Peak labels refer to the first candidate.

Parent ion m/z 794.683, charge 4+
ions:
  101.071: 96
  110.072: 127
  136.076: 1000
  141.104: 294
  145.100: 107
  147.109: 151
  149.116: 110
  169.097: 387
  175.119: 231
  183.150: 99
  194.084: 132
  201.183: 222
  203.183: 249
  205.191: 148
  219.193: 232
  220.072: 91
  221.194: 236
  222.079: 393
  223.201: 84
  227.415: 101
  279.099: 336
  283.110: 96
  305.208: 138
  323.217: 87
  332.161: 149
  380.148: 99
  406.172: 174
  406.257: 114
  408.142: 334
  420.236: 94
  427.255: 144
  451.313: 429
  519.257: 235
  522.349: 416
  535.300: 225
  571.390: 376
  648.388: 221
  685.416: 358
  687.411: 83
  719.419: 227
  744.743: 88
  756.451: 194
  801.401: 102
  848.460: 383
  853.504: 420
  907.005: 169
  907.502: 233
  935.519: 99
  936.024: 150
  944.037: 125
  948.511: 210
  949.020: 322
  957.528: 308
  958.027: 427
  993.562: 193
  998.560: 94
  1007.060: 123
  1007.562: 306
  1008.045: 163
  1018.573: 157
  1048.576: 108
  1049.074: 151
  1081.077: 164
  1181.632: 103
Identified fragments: 451.313: y1, 522.349: y2, 685.416: y3, 756.451: y4, 853.504: y5, 427.255: y5++, 406.257: b1, 535.300: b2, 648.388: b3, 719.419: b4, 848.460: b5, 907.005: b14++, 957.528: b15++, 1007.060: b16++, 948.511: b15-H2O++, 949.020: b15-NH3++, 332.161: int YPA, 136.076: Imm-Y, 305.208: tag ion, 907.502: b14++ isotope, 958.027: b15++ isotope
Peptide call: (itraq8)-TELAEPIAIRPTSETVM(ox)YPAYAK(itraq8)
Match probability: 0.99
Other candidates: none close
Modified residues: an iTRAQ 8-plex tag on the N-terminus, oxidation on M17 and an iTRAQ 8-plex tag on K23
Share of listed intensity explained: 46%
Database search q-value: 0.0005
Taxon: Capra hircus
Stretches of unproven order: P6-E14, M17-Y18

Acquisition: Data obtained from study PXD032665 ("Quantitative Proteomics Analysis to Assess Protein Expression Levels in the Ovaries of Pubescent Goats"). Source organism: Capra hircus. The sample: strain: Anhui white goat; material: ovary; itraq mix: prepubertal and pubertal ovaries. The proteins underwent trypsin digestion. MS instrument: Q Exactive HF.